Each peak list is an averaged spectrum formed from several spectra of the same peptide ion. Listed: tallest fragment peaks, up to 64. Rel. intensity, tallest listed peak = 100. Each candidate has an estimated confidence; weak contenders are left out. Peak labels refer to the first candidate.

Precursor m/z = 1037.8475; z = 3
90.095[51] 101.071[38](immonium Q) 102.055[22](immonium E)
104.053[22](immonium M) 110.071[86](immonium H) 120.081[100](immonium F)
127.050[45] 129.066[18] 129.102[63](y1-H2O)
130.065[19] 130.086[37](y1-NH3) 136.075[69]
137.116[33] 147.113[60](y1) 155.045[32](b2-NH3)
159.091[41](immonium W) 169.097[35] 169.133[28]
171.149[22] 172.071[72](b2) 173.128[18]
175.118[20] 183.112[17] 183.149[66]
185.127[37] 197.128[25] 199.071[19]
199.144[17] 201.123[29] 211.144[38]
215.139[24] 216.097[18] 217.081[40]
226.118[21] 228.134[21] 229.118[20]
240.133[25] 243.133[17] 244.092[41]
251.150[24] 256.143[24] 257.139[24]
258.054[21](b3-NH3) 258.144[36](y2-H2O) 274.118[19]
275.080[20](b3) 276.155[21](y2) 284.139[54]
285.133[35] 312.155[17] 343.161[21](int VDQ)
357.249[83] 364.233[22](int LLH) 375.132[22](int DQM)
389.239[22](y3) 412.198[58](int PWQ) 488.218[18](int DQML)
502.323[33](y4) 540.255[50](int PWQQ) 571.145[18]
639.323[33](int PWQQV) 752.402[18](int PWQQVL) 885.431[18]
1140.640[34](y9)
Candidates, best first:
1) GNCDSEVDQMLLHFPITAPWQQVLLEK (confidence 0.90)
Modifications: none | Chemical formula: C139H215N35O42S2 | Calculated monoisotopic mass: 3110.5205 Da | Share of listed intensity explained: 47% | Protein match: Phosphodiesterase YfcE (yfcE, P67095) | Protein's organism: Escherichia coli | Order not shown by the fragments: G1-N2, D4-A18, P19-V23

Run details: The sample analysed here came from Escherichia coli. Fragmented using HCD.